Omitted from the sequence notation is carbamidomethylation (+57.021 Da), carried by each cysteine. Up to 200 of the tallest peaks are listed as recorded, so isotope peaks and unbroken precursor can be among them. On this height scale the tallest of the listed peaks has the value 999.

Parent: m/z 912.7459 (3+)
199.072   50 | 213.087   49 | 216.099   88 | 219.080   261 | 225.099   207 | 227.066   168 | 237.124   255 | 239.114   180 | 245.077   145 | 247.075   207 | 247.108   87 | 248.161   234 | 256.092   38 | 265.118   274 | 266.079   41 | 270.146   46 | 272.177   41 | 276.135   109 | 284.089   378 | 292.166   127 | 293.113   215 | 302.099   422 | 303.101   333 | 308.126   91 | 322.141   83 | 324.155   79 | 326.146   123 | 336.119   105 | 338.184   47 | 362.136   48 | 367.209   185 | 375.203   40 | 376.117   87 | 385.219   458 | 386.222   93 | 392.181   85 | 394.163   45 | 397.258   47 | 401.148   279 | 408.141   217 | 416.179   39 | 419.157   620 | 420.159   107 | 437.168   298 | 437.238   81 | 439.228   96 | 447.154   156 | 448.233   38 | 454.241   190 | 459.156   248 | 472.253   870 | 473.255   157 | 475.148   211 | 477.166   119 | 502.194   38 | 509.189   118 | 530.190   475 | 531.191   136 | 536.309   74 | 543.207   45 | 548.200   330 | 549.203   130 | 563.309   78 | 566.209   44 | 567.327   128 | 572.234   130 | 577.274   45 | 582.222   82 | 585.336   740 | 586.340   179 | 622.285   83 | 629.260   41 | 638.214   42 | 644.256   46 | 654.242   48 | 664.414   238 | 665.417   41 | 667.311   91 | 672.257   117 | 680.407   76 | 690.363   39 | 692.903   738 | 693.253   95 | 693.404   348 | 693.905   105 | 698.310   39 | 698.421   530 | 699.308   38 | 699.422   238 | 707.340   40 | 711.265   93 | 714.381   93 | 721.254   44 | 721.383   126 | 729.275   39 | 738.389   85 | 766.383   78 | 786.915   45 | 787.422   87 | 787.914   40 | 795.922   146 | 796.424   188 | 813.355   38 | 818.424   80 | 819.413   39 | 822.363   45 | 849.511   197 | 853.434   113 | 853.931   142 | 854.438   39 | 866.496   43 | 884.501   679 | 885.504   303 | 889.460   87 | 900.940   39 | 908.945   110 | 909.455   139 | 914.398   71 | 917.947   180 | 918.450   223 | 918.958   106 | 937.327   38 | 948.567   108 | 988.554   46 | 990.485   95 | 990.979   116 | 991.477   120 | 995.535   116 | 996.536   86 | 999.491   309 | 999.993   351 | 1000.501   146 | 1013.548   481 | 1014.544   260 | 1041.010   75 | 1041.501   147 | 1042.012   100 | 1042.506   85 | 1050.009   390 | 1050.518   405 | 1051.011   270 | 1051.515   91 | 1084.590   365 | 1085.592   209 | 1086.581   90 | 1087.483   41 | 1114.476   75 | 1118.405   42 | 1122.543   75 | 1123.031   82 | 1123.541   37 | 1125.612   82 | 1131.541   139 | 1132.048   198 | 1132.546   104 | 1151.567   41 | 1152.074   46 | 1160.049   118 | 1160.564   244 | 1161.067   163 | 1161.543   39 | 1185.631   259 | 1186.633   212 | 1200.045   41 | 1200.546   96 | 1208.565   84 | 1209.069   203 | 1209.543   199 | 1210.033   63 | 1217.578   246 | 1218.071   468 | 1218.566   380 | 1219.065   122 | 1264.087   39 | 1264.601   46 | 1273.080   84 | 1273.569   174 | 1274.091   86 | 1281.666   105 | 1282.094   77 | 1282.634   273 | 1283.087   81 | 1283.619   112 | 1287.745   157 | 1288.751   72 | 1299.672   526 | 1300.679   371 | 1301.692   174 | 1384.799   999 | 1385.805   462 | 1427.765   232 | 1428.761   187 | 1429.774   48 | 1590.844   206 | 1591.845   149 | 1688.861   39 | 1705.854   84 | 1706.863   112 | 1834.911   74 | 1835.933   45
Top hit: [Carbamyl]-MENGYTYEDYKNTAEWLLSHTK
Probability: 99%
Modified residues: carbamylation on the N-terminus; Molecular formula: C121H174N30O41S; Theoretical neutral mass: 2735.2173 Da; Matched intensity: 53%; Bonds covered: 18 of 21; Organism: Homo sapiens; Order taken from the database: M1-N3, T21-K22
Matched peaks: 248.161 y2 | 385.219 y3 | 472.253 y4 | 585.336 y5 | 698.421 y6 | 884.501 y7 | 1013.548 y8 | 1084.590 y9 | 1185.631 y10 | 1299.672 y11 | 1427.765 y12 | 714.381 y12++ | 1590.844 y13 | 795.922 y13++ | 1705.854 y14 | 853.434 y14++ | 1834.911 y15 | 917.947 y15++ | 999.491 y16++ | 1050.009 y17++ | 1131.541 y18++ | 1160.049 y19++ | 367.209 y3-H2O | 454.241 y4-H2O | 567.327 y5-H2O | 680.407 y6-H2O | 866.496 y7-H2O | 995.535 y8-H2O | 1281.666 y11-H2O | 1282.634 y11-NH3 | 786.915 y13-H2O++ | 908.945 y15-H2O++ | 990.485 y16-H2O++ | 1041.010 y17-H2O++ | 1041.501 y17-NH3++ | 1122.543 y18-H2O++ | 1123.031 y18-NH3++ | 1208.565 y20-NH3++ | 1273.080 y21-NH3++ | 721.254 b6-H2O | 216.099 int. NT | 225.099 int. SH | 227.066 int. ED-H2O | 237.124 int. YT-CO | 239.114 int. HT | 245.077 int. ED | 247.108 int. YT-H2O | 265.118 int. YT | 292.166 int. YK | 293.113 int. YE | 322.141 int. GYT | 326.146 int. SHT | 338.184 int. LSH | 394.163 int. TYE | 408.141 int. YED | 416.179 int. NTAE | 439.228 int. LSHT | 509.189 int. TYED | 386.222 y3 iso1 | 473.255 y4 iso1 | 586.340 y5 iso1 | 699.422 y6 iso1 | 796.424 y13++ iso1 | 853.931 y14++ iso1 | 854.438 y14++ iso2 | 885.504 y7 iso1 | 918.450 y15++ iso1 | 918.958 y15++ iso2 | 990.979 y16-H2O++ iso1 | 991.477 y16-H2O++ iso2 | 996.536 y8-H2O iso1 | 999.993 y16++ iso1 | 1000.501 y16++ iso2 | 1014.544 y8 iso1 | 1050.518 y17++ iso1 | 1051.011 y17++ iso2 | 1051.515 y17++ iso3 | 1085.592 y9 iso1 | 1123.541 y18-NH3++ iso1 | 1132.048 y18++ iso1 | 1132.546 y18++ iso2 | 1186.633 y10 iso1 | 1209.069 y20-NH3++ iso1 | 1300.679 y11 iso1 | 1301.692 y11 iso2 | 1428.761 y12 iso1 | 1429.774 y12 iso2 | 1591.845 y13 iso1 | 1706.863 y14 iso1

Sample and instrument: Biological source: Homo sapiens. The sample: material: colon mucosa biopsy (sigmoid); clinical group: healthy control; method: nanoLC C18, Q Exactive Plus, positive DDA, label-free. The peptides result from digestion with trypsin. These are HCD spectra.